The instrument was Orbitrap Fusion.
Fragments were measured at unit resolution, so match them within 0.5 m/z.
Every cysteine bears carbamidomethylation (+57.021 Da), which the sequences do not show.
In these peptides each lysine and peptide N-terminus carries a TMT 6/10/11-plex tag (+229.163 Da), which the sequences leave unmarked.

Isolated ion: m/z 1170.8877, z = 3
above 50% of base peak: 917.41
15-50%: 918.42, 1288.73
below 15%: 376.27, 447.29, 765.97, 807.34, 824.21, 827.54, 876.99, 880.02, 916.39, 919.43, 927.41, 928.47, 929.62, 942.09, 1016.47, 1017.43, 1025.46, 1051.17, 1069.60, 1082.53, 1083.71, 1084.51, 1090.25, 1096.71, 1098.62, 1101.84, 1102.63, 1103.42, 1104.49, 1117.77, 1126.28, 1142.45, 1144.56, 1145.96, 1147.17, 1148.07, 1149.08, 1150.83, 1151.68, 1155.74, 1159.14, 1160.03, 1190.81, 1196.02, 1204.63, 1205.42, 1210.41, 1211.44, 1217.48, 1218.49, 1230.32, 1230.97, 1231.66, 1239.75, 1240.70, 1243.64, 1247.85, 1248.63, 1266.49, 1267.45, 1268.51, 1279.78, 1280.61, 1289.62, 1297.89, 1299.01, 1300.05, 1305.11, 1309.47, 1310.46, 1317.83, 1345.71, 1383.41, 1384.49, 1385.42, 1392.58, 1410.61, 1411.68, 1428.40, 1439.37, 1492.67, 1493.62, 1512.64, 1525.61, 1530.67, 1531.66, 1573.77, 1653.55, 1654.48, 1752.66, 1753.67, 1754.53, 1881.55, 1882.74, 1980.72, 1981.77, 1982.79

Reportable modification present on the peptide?
Yep: phosphorylation on S5.

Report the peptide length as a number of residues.
It contains 27 residues.

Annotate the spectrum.
376.27 y1 +K, 447.29 y2 +A, 917.41 y6, 1016.47 y7 +V, 1103.42 y8 +S, 1217.48 y9 +N, 1345.71 y10 +Q, 1530.67 y12 +NA, 880.02 y14++ +EV, 1243.64 y21++, 1300.05 y22++ +L, 1025.46 b6, 1210.41 b8 +GQ, 1309.47 b9 +V, 1410.61 b10 +T, 1525.61 b11 +D, 1653.55 b12 +Q, 1752.66 b13 +V, 1980.72 b15 +EV, 1083.71 b17++ +NA, 1204.63 b19++ +QN, 927.41 b6-H3PO4, 1392.58 b10-H2O, 1882.74 b15-H3PO4, 1098.62 b18-H3PO4++, 1248.63 b21-H3PO4++, 1288.73 b21-H2O++, 918.42 y6 iso1, 928.47 b6-H3PO4 iso1, 1017.43 y7 iso1, 1104.49 y8 iso1, 1218.49 y9 iso1, 1310.46 b9 iso1, 1411.68 b10 iso1, 1531.66 y12 iso1, 1654.48 b12 iso1, 1753.67 b13 iso1

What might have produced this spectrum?
QEEES[Phospho]LGQVTDQVEVNAQNSVPDEEAK
Probability correct: 99%

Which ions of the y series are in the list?
y1, y2, y6, y7, y8, y9, y10, y12, y14, y21 and y22.

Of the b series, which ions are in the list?
b6, b8, b9, b10, b11, b12, b13, b15, b17 and b19.

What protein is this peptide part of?
Caldesmon (CALD1, Q05682), residues 54 to 80.